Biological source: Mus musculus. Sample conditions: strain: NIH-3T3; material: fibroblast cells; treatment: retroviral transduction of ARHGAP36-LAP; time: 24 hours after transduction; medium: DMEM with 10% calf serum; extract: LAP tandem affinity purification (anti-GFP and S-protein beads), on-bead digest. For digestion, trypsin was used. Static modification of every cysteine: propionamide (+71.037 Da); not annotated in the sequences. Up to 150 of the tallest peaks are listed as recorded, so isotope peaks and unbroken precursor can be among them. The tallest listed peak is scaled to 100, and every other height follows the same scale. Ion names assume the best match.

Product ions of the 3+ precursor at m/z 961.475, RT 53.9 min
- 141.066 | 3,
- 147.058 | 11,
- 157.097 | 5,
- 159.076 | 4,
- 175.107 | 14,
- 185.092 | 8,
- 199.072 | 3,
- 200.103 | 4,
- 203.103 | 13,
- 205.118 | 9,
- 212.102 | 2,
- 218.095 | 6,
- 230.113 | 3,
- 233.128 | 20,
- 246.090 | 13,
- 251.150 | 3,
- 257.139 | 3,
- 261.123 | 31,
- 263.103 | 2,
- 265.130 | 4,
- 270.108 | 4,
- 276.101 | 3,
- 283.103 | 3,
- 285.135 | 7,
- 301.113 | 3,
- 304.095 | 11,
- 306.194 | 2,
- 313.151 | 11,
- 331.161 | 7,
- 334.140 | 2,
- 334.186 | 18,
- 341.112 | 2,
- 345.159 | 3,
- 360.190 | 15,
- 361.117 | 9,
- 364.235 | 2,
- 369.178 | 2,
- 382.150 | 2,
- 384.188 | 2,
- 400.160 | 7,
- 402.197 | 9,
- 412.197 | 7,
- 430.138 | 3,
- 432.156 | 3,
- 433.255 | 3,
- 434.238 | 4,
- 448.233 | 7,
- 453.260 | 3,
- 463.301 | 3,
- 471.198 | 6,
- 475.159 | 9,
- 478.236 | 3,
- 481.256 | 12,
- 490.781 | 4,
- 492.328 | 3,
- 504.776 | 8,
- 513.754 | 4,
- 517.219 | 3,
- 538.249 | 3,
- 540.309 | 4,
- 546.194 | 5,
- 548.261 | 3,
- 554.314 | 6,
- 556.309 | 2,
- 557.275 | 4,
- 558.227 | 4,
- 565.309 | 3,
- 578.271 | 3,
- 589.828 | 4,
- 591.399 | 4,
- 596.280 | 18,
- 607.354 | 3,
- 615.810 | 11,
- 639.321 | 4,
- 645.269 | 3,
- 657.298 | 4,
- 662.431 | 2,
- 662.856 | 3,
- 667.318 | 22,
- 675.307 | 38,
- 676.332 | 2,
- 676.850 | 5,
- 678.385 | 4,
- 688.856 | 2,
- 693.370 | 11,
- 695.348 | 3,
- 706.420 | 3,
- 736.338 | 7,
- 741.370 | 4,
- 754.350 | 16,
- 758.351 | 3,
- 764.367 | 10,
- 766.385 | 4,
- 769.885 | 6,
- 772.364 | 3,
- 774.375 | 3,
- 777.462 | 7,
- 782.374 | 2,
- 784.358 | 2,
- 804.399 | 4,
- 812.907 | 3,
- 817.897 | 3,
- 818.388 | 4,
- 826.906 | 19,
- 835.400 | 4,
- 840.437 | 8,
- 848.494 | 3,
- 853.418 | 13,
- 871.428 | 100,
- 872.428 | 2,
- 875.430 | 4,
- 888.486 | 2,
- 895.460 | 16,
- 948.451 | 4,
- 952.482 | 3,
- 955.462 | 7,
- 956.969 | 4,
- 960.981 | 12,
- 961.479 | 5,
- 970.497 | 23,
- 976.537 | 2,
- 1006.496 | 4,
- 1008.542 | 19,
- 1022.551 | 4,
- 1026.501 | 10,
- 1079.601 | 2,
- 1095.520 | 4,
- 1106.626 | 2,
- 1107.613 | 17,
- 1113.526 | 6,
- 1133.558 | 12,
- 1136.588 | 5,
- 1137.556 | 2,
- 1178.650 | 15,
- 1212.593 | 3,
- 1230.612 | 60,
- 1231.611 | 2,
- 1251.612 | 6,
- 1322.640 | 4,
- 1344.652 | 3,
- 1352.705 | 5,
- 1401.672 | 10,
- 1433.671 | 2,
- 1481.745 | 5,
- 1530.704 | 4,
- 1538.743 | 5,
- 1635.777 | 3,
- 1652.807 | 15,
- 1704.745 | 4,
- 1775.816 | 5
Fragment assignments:
871.428	y(8)
1230.612	y(11)
675.307	y(6)
261.123	int PY
970.497	y(9)
667.318	int PVHFDA
233.128	int PY-CO
826.906	b(15)^2
1008.542	b(9)
596.280	int PVHFD
334.186	int PVH
1107.613	b(10)
895.460	b(8)
1652.807	b(15)
360.190	int PYV
1178.650	b(11)
175.107	a(2)
246.090	int AC
853.418	y(8)-H2O
203.103	b(2)
481.256	int PVHF
1133.558	y(10)
693.370	int PYVPVH
313.151	b(3)-H2O
615.810	y(11)^2
304.095	int CE
1401.672	y(13)
764.367	b(7)-H2O
205.118	y(2)
402.197	b(4)
475.159	int CEGN
361.117	int CEG
185.092	b(2)-H2O
504.776	b(9)^2
331.161	b(3)
448.233	b(8)^2
955.462	parent-H2O^3
285.135	int HF
400.160	int HFD
769.885	b(14)^2
471.198	int HFDA
218.095	int AC-CO
554.314	b(10)^2
961.479	parent^3
1538.743	b(14)
1352.705	b(12)
1481.745	b(13)
1775.816	y(16)
676.850	b(12)^2
657.298	y(6)-H2O
1006.496	b(18)^2
948.451	b(17)-NH3^2
741.370	b(13)^2
818.388	b(15)-NH3^2
875.430	b(16)^2
589.828	b(11)^2
200.103	int QA
1530.704	y(14)
1704.745	y(15)
159.076	int AS
956.969	b(17)^2
517.219	b(5)
251.150	int HI
1344.652	y(12)
276.101	int CE-CO
817.897	b(15)-H2O^2
141.066	int AS-H2O
257.139	int HF-CO
492.328	int KHII
230.113	int TQ
1212.593	y(11)-H2O
301.113	int EGN
283.103	int EGN-H2O
345.159	int VAC
432.156	int ACEG
952.482	y(9)-H2O
1635.777	b(15)-NH3
463.301	int HIIV
774.375	y(7)
538.249	y(5)
433.255	int VPVH
782.374	b(7)
263.103	int FD
872.428	y(8) isotope
556.309	int PYVPV
1231.611	y(11) isotope
212.102	int NP
334.140	int FDA
384.188	b(4)-H2O
364.235	int HII
Putative peptide: TTQAN(deam)KHIIVACEGNPYVPVHFDASV
Probability: 0.98
Theoretical neutral mass: 2881.4069 Da; Matched intensity: 77%; Source protein: Ribonuclease pancreatic (RNASE1, P61823); Location: 125-150; Taxon: Bos taurus